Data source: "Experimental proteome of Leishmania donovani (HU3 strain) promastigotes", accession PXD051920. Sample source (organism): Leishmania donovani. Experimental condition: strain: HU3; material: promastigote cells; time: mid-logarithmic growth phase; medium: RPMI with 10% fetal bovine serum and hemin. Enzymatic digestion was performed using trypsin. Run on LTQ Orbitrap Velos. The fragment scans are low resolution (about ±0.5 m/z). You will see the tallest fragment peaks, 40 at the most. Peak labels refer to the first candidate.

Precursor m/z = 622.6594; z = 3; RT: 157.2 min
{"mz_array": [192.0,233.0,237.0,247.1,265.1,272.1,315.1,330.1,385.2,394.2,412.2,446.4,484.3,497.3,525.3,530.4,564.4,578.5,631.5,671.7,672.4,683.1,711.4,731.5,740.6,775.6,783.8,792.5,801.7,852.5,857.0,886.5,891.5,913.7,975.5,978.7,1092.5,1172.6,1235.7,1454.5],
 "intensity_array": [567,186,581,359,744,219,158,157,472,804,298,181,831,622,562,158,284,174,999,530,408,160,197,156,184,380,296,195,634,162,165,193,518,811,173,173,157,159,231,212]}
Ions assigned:
y2	272.1
y3	385.2
y4	484.3
y5	631.5
y7	891.5
y7(2+)	446.4
y8	978.7
y11(2+)	671.7
y13(2+)	801.7
b2	265.1
b3	412.2
b4	525.3
b8	975.5
b10	1235.7
y13-H2O(2+)	792.5
b2-H2O	247.1
b3-H2O	394.2
a2	237.0
a4	497.3
Shortlist:
1. YTFLPEHSPYFVIPR (confidence 99%)
Mods: none
Matched intensity: 63%
Neutral mass: 1864.956 Da